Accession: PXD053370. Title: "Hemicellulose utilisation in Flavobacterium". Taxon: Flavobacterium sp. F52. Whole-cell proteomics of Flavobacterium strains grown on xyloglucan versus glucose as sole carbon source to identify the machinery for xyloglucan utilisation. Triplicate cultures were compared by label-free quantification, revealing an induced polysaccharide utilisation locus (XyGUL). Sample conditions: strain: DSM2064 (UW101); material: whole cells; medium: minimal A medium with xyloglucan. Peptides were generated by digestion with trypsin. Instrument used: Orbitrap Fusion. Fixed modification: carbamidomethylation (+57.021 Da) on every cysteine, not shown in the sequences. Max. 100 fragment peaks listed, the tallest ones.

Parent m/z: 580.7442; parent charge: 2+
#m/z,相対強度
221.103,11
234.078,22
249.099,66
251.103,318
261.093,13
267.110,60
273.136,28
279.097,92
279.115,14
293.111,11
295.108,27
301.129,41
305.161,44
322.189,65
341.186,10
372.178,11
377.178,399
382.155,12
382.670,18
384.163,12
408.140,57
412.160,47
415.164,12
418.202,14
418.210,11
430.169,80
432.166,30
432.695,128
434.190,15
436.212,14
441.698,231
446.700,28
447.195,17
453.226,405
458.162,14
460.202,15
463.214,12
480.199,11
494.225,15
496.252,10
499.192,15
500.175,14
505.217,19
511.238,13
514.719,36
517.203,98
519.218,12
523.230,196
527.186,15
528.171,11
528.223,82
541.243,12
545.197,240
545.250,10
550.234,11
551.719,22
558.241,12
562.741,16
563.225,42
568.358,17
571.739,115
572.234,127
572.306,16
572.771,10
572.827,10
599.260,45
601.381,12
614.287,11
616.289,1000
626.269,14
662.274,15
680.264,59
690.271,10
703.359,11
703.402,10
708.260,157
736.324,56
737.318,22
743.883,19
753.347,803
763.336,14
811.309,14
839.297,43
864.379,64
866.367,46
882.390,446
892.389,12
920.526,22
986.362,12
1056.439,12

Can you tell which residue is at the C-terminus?
The residue is arginine (R).

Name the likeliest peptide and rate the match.
* DYEHYMFR (prob. 99%)

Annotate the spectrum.
322.189 y2+
453.226 y3+
616.289 y4+
753.347 y5+
377.178 y5++
882.390 y6+
441.698 y6++
523.230 y7++
279.097 b2+
408.140 b3+
545.197 b4+
708.260 b5+
839.297 b6+
986.362 b7+
305.161 y2-NH3+
599.260 y4-NH3+
736.324 y5-NH3+
864.379 y6-H2O+
432.695 y6-H2O++
514.719 y7-NH3++
527.186 b4-H2O+
251.103 a2+
517.203 a4+
680.264 a5+
811.309 a6+
571.739 parent-H2O++
572.234 parent-NH3++
249.099 internal EH-H2O
267.110 internal EH
273.136 internal HY-CO
279.115 internal MF
293.111 internal YE
295.108 internal YM
301.129 internal HY
412.160 internal YEH-H2O
430.169 internal YEH
432.166 internal HYM

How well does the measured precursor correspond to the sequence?
The expected m/z is 580.7451, making the error -1.6 ppm.

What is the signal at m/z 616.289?
m/z 616.289: y4+, the last 4 residues (YMFR), charge 1+.